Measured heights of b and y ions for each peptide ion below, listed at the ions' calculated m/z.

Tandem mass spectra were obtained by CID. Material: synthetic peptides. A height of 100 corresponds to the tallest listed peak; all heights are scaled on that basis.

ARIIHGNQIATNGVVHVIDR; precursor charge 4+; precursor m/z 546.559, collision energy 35
175.1190 | 6 <y1>; 228.1455 | 2 <b2>; 290.1459 | 1 <y2>; 296.1899 | 4 <b5^2+>; 320.1823 | 10 <y5^2+>; 324.7007 | 2 <b6^2+>
335.1980 | 2 <b9^3+>; 341.2296 | 2 <b3>; 358.8771 | 1 <b10^3+>; 369.7165 | 7 <y6^2+>; 381.7221 | 11 <b7^2+>; 403.2299 | 10 <y3>
419.2507 | 1 <y7^2+>; 430.5739 | 1 <b12^3+>; 431.9140 | 7 <y12^3+>; 445.7514 | 20 <b8^2+>; 447.7614 | 3 <y8^2+>; 449.5811 | 8 <b13^3+>
454.3136 | 8 <b4>; 474.6002 | 2 <y13^3+>; 482.6039 | 2 <b14^3+>; 502.2984 | 40 <y4>; 504.7829 | 6 <y9^2+>; 512.6145 | 3 <y14^3+>
515.6267 | 5 <b15^3+>; 531.6216 | 12 <y15^3+>; 537.8120 | 100 <b10^2+>; 555.3067 | 8 <y10^2+>; 561.3130 | 11 <b16^3+>; 577.3079 | 4 <y16^3+>
588.3358 | 4 <b11^2+>; 591.3726 | 43 <b5>; 594.3358 | 8 <b17^3+>; 615.0026 | 15 <y17^3+>; 632.0305 | 6 <b18^3+>; 639.3573 | 21 <y5>
645.3573 | 5 <b12^2+>; 647.3673 | 9 <y12^2+>; 648.3940 | 11 <b6>; 652.6973 | 52 <y18^3+>; 670.3728 | 13 <b19^3+>; 673.8680 | 25 <b13^2+>
711.3966 | 5 <y13^2+>; 723.4022 | 19 <b14^2+>; 738.4257 | 12 <y6>; 762.4370 | 4 <b7>; 768.4181 | 3 <y14^2+>; 772.9364 | 6 <b15^2+>
796.9288 | 4 <y15^2+>; 837.4941 | 1 <y7>; 890.4955 | 1 <b8>; 891.0001 | 2 <b17^2+>; 894.5156 | 1 <y8>

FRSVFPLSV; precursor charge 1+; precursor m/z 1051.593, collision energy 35
304.1768 | 12 <b2>; 318.2024 | 1 <y3>; 391.2088 | 17 <b3>; 415.2551 | 60 <y4>; 490.2773 | 18 <b4>; 562.3235 | 40 <y5>
637.3456 | 78 <b5>; 661.3920 | 2 <y6>; 734.3984 | 7 <b6>; 748.4240 | 2 <y7>; 847.4825 | 44 <b7>; 904.5251 | 27 <y8>
934.5145 | 100 <b8>

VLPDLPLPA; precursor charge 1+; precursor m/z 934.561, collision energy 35
310.2125 | 4 <b3>; 397.2445 | 13 <y4>; 425.2395 | 21 <b4>; 510.3286 | 14 <y5>; 538.3235 | 38 <b5>; 625.3555 | 1 <y6>
635.3763 | 15 <b6>; 722.4083 | 2 <y7>; 748.4603 | 100 <b7>; 845.5131 | 13 <b8>